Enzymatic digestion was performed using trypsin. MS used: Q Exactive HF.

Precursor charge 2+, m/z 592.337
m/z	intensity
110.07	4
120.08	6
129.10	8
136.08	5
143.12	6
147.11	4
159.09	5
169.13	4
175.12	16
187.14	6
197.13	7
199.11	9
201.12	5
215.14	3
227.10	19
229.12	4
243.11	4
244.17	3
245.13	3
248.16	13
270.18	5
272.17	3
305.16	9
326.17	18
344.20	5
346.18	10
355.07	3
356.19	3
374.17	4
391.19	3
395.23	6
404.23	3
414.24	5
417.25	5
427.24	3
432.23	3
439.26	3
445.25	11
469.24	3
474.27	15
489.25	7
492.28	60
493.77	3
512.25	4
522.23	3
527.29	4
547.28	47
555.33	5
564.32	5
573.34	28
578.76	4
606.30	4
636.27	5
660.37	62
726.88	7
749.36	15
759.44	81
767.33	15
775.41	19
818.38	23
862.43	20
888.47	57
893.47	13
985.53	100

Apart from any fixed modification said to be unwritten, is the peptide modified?
No, there is none to report.

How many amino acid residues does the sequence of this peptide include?
11 residues long.

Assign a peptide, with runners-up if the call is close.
{"VVPEVIGVTDR": "99%"}

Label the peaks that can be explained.
169.13 int. VP-CO, 175.12 y1, 197.13 int. VP, 199.11 int. PE-CO, 201.12 int. VT, 227.10 int. PE, 229.12 int. EV, 270.18 int. VIG, 326.17 int. VPE, 374.17 y3-NH3, 391.19 y3, 439.26 int. PEVI, 547.28 y5, 660.37 y6, 759.44 y7, 888.47 y8, 985.53 y9

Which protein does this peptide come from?
Kinesin motor domain-containing protein (PPAR00522_LOCUS20136, A0A7S0VKL0, Polytomella parva), residues 208 to 218.

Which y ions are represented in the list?
y1, y3, y5, y6, y7, y8 and y9.

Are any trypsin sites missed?
No site was missed.

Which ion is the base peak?
m/z 985.53 = y9; the last 9 residues (PEVIGVTDR), charge 1+.